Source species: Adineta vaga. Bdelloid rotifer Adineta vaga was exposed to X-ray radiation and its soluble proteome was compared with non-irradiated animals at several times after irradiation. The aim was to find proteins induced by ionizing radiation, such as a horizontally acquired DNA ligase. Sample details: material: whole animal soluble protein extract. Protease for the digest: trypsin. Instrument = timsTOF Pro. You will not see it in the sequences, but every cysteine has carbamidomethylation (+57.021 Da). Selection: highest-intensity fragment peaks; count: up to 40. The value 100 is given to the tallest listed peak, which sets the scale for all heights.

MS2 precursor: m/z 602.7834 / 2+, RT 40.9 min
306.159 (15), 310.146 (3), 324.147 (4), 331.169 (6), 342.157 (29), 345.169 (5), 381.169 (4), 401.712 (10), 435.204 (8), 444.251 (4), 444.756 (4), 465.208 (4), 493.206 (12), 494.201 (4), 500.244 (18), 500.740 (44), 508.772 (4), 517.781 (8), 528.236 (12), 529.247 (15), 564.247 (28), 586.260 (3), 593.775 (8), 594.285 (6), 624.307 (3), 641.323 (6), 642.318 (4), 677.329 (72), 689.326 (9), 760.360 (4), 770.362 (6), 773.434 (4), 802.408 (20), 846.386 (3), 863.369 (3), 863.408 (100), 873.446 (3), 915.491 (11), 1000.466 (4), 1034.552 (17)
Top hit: FGHWIEEMR
Assignment confidence: 99%
Modifications: none
Calculated mass: 1203.5495 Da
Precursor mass error: +2.3 ppm
Bonds covered: 7 of 8
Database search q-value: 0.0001
Neutral mass: 1203.552 Da
Fragment ions: {"y2": 306.159, "y3": 435.204, "y4": 564.247, "y5": 677.329, "y6": 863.408, "y7": 1000.466, "y7^2+": 500.740, "y8^2+": 529.247, "b3": 342.157, "b4": 528.236, "b5": 641.323, "b6": 770.362, "y6-NH3": 846.386, "b3-H2O": 324.147, "a4": 500.244, "precursor-H2O^2+": 593.775, "int. GHW": 381.169}